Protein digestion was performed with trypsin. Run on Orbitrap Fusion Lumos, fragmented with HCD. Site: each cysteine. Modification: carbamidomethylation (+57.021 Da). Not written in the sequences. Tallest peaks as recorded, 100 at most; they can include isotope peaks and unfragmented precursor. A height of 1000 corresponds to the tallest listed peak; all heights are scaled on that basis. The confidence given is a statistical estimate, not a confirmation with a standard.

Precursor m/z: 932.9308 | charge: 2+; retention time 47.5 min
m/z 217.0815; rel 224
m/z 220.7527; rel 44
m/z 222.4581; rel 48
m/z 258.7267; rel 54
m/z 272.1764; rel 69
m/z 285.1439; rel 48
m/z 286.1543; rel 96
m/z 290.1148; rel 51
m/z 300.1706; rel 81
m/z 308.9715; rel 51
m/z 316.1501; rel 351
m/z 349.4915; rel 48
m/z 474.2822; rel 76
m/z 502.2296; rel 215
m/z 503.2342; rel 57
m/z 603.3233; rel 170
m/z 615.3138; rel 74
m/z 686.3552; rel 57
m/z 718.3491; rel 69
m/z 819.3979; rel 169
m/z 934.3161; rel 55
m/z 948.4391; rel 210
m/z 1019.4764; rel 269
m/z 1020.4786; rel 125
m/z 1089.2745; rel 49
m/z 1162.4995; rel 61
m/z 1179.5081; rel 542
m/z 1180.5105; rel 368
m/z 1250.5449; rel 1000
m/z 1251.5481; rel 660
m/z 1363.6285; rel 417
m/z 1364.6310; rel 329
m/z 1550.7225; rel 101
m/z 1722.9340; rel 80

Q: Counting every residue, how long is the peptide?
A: Residue count: 15.

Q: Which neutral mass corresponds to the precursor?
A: A neutral mass of 1863.847 Da follows from (m/z − 1.00728) × 2.

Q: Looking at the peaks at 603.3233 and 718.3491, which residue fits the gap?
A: Gap 115.0258: aspartate (D), residue mass 115.0269.

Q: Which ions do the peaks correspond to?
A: 217.0815 b2+, 272.1764 internal-WL-CO, 286.1543 internal-VW, 300.1706 internal-WL, 316.1501 b3+, 474.2822 y3+, 502.2296 b4+, 503.2342 b4+ M+1, 603.3233 y4+, 615.3138 b5+, 686.3552 b6+, 718.3491 y5+, 819.3979 y6+, 948.4391 y7+, 1019.4764 y8+, 1020.4786 y8+ M+1, 1179.5081 y9+, 1180.5105 y9+ M+1, 1250.5449 y10+, 1251.5481 y10+ M+1, 1363.6285 y11+, 1364.6310 y11+ M+1

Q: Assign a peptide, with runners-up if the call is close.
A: TDVWLACAETDELWR
Posterior probability: 0.99

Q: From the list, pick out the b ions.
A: b2, b3, b4, b5 and b6.

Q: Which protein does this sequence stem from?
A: Glucosidase 2 subunit beta (CTHT_0046400, G0S9M2, Chaetomium thermophilum), residues 515 to 529.

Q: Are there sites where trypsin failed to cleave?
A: No.